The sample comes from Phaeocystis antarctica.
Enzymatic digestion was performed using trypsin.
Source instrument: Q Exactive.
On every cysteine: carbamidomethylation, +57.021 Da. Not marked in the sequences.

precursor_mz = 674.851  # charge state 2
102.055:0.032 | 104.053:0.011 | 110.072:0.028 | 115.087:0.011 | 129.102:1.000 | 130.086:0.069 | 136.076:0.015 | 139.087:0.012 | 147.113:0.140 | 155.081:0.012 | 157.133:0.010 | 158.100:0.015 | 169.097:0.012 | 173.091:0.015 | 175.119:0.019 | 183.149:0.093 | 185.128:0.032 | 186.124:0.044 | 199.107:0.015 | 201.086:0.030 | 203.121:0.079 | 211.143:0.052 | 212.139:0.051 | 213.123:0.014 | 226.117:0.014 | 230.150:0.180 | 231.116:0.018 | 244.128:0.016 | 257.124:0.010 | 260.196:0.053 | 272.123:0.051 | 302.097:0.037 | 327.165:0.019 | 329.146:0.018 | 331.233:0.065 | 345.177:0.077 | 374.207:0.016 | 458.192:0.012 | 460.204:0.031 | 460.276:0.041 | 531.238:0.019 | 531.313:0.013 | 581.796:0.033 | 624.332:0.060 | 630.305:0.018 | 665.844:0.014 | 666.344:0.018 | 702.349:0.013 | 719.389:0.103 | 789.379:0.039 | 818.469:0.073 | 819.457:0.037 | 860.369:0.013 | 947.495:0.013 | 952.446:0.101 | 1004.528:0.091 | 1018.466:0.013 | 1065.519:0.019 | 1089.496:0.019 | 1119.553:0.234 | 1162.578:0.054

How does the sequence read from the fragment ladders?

Charge 2+ and m/z 674.851 put the neutral mass of the precursor at 1347.687 Da.

y series read C-terminus first; origin at water plus a proton (19.018):
y1 147.113: +128.095 = K
y2 260.196: +113.083 = L/I
y3 331.233: +71.037 = A
y4 460.276: +129.043 = E
y5 531.313: +71.037 = A
y7 719.389: +188.076 = a gap that may be G + M, or S + T (this step gives no order)
y8 818.469: +99.080 = V
y9 947.495: +129.026 = E
y10 1004.528: +57.033 = G
y11 1119.553: +115.025 = D
The gap from the last y ion to the whole peptide (MH+) is 229.14, which corresponds to a gap that may be K + T (this step gives no order)

The b series goes from the N-terminus, and its starting value is a proton (1.007):
b2 230.150: +229.143 = a gap that may be K + T (this step gives no order)
b3 345.177: +115.027 = D
b? 531.238: +186.061 = a gap that may be W, or A + D, or E + G (this step gives no order)
b? 630.305: +99.067 = V
b? 1018.466: +388.161 = residues left unassigned
b? 1089.496: +71.030 = A
From the final b ion to the full peptide (MH+, water subtracted): 241.19 = a gap that may be K + L/I (this step gives no order)

Sequence with mass gaps: {229.143}DGEV{188.076}AEALK. Any L could be I.

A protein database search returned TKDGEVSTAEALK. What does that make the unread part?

229.143: TK, 229.143 by calculation
188.076: ST, 188.080 by calculation
The peptide's calculated mass is 1347.688 Da.

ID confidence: 99%
Assignments: 147.113 [y1 +K], 260.196 [y2 +L], 331.233 [y3 +A], 460.276 [y4 +E], 531.313 [y5 +A], 719.389 [y7 +ST], 818.469 [y8 +V], 947.495 [y9 +E], 1004.528 [y10 +G], 1119.553 [y11 +D], 624.332 [y12^2+ +K], 230.150 [b2 +TK], 345.177 [b3 +D], 531.238 [b5 +GE], 630.305 [b6 +V], 1018.466 [b10], 1089.496 [b11 +A], 129.102 [y1-H2O], 130.086 [y1-NH3], 212.139 [b2-H2O], 213.123 [b2-NH3], 327.165 [b3-H2O], 665.844 [parent-H2O^2+], 666.344 [parent-NH3^2+], 155.081 [internal-TA-H2O], 157.133 [internal-AL-CO], 173.091 [internal-TA], 185.128 [internal-AL], 201.086 [internal-AE], 244.128 [internal-KD], 272.123 [internal-AEA], 302.097 [internal-DGE], 102.055 [immonium E]
Probably co-isolated: GKPIYSVNEANR, charge 2, m/z 674.35; its peaks: 175.119 [y1], 186.124 [b2], 702.349 [y6], 789.379 [y7], 952.446 [y8], 1162.578 [y10]